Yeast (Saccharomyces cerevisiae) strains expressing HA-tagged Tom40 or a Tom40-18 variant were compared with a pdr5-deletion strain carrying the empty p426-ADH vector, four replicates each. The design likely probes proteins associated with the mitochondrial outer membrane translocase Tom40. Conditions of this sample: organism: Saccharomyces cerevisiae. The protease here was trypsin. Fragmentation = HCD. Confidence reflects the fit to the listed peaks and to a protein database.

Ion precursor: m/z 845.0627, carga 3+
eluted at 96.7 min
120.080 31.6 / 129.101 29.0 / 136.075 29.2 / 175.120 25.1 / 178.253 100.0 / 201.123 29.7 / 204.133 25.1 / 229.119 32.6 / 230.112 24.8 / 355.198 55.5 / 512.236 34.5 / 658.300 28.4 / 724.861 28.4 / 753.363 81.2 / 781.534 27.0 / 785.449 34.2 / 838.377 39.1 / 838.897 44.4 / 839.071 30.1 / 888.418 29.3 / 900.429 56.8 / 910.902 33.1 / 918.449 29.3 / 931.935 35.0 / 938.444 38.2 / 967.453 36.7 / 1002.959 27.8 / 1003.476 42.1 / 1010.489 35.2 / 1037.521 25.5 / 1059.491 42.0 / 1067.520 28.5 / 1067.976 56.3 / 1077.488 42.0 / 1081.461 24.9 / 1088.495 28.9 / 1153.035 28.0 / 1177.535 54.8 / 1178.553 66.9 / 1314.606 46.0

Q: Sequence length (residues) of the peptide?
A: Number of residues: 21.

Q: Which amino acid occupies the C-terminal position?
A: R, that is, arginine.

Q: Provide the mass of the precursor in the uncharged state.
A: Take the m/z, subtract 1.00728, multiply what remains by 3, and you get 2532.166 Da.

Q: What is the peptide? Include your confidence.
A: QTGLEALDYDIHNYFPQHSER
ID confidence: confident

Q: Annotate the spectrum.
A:
y1: 175.120
y6: 753.363
y7: 900.429
y9: 1177.535
y10: 1314.606
y14(2+): 910.902
y15(2+): 967.453
y16(2+): 1002.959
b2: 230.112
b17(2+): 1003.476
b5-NH3: 512.236
b10-H2O: 1088.495
parent-H2O(3+): 839.071
F immonium: 120.080
Y immonium: 136.075

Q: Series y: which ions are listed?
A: y1, y6, y7, y9, y10, y14, y15 and y16.